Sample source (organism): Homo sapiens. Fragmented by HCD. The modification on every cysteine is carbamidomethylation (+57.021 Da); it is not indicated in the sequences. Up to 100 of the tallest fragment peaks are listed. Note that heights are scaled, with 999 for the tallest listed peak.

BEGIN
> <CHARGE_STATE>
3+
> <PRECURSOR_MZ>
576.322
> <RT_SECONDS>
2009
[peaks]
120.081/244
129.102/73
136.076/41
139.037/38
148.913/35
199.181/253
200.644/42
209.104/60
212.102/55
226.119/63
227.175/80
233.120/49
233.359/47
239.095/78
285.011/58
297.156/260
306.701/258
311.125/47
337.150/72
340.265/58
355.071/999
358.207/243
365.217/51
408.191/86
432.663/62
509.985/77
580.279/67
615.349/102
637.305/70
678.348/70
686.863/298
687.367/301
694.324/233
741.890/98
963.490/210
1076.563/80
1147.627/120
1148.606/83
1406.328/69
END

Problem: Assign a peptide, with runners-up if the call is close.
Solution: ILQPQAIANYEKPNK
Posterior probability: 0.99

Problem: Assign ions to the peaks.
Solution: 358.207 [y3]; 615.349 [y5]; 963.490 [y8]; 1076.563 [y9]; 1147.627 [y10]; 686.863 [y12^2]; 227.175 [b2]; 129.102 [y1-H2O]; 678.348 [y12-NH3^2]; 741.890 [y13-H2O^2]; 199.181 [a2]; 297.156 [internal PQA]; 136.076 [imm(Y)]; 687.367 [y12^2 13C]